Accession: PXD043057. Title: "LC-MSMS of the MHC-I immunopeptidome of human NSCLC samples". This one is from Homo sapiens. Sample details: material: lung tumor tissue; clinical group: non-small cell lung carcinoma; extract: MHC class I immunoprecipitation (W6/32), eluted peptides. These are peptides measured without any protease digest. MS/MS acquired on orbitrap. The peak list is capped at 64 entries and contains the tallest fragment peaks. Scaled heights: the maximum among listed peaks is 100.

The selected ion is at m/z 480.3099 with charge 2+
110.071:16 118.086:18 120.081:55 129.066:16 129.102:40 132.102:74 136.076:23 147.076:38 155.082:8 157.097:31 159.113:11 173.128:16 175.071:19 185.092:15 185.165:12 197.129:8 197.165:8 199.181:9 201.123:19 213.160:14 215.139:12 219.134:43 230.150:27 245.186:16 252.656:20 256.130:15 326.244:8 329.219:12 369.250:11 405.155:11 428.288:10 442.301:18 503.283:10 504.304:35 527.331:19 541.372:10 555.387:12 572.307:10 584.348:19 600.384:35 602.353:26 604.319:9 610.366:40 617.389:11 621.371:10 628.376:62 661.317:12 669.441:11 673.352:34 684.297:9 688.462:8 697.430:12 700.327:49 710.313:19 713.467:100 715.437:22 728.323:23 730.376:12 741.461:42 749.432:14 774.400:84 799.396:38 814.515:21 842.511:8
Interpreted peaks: 132.102 = y(1) +L; 245.186 = y(2) +L; 175.071 = b(2) +SS; 503.283 = b(5) +VTK; 602.353 = b(6) +V; 715.437 = b(7) +L; 256.130 = b(3)-H2O; 697.430 = b(7)-H2O; 147.076 = a(2)
Candidates: {"SSVTKVLLL": "99%"}
Modifications: none; Intensity explained: 16%; Protein match: Alpha-catulin (CTNNAL1, Q9UBT7); Species: Homo sapiens; Observed mass: 958.605 Da; Order not shown by the fragments: V3-K5